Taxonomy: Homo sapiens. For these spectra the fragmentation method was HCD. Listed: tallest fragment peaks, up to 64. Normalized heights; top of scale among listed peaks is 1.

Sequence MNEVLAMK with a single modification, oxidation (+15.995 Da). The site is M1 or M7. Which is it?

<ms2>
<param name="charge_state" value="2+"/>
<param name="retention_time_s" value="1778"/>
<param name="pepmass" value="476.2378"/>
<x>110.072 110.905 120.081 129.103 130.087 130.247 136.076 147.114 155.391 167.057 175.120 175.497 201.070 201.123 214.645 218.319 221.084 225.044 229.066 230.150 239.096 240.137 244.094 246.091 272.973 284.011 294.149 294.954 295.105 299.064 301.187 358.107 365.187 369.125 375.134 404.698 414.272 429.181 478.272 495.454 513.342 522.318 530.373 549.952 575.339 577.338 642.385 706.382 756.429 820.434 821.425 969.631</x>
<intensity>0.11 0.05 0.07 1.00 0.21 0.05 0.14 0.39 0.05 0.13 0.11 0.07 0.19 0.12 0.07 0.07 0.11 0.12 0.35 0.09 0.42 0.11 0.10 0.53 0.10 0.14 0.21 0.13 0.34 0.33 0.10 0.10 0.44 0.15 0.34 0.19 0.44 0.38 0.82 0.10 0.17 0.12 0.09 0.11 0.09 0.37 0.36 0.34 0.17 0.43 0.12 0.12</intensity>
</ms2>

When tested against b2 at 246.091, y3 at 365.187 and y4 at 478.272, the placement at M7 holds and the placement at M1 does not. M7 is the site: MNEVLAM(ox)K.

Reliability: 0.99
What each peak is: 129.103 y1-18, 130.087 y1-17, 147.114 y1, 229.066 b2-17, 230.150 y2-64, 246.091 b2, 294.149 y2, 301.187 y3-64, 358.107 b3-17, 365.187 y3, 375.134 b3, 414.272 y4-64, 478.272 y4, 513.342 y5-64, 577.338 y5, 642.385 y6-64, 706.382 y6, 756.429 y7-64, 820.434 y7